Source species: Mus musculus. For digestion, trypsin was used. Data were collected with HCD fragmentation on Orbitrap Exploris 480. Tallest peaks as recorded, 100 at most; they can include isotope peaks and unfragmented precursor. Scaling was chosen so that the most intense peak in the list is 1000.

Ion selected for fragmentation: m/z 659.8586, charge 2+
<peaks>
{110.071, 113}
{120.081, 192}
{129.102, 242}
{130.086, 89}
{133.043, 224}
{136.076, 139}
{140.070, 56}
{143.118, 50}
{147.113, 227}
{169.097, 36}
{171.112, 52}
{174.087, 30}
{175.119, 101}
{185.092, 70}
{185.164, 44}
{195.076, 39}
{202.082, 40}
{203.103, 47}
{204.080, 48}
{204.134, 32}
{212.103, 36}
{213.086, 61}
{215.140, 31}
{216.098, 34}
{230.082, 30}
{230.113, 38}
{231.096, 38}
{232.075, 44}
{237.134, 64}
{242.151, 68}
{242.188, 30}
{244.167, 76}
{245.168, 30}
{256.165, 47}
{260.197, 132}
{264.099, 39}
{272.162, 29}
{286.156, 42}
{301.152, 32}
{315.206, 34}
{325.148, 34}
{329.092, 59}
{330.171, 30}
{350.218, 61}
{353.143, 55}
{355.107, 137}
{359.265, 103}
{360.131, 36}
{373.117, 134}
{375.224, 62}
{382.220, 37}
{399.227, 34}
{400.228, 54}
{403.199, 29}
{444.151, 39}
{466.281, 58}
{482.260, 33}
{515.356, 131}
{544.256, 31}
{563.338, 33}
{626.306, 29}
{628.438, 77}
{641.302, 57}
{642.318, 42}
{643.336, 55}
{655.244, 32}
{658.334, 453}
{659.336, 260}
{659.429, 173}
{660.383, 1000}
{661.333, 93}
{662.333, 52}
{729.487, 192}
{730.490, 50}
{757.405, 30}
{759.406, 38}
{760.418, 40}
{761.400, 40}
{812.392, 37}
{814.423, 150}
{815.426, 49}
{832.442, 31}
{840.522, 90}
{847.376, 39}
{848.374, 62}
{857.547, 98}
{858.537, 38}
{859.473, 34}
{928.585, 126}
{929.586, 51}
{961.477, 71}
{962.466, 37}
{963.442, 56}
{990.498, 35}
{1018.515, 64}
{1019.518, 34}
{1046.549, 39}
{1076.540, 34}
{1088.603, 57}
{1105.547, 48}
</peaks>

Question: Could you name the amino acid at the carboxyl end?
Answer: Lysine, written K.

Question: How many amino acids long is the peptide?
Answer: Peptide length = 12 residues.

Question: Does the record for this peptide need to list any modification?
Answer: Yes, namely carbamidomethylation on C3.

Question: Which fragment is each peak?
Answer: 129.102: y1-H2O | 147.113: y1 | 133.043: C(cam) immonium | 729.487: y7 | 373.117: b3-H2O | 260.197: y2 | 515.356: y5 | 928.585: y9 | 359.265: y3 | 857.547: y8 | 840.522: y8-NH3 | 130.086: y1-NH3 | 628.438: y6 | 213.086: b2-H2O | 1088.603: y10 | 929.586: y9 iso1 | 730.490: y7 iso1 | 203.103: a2 | 256.165: internal-GVV | 444.151: b4-H2O | 231.096: b2 | 360.131: internal-C(cam)AQ | 301.152: internal-AQT | 242.188: y2-H2O | 272.162: internal-TLG

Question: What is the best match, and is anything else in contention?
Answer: ETC(cam)AQTLGVVLK [high]

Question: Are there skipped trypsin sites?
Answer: There are none.

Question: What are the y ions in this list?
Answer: y1, y2, y3, y5, y6, y7, y8, y9 and y10.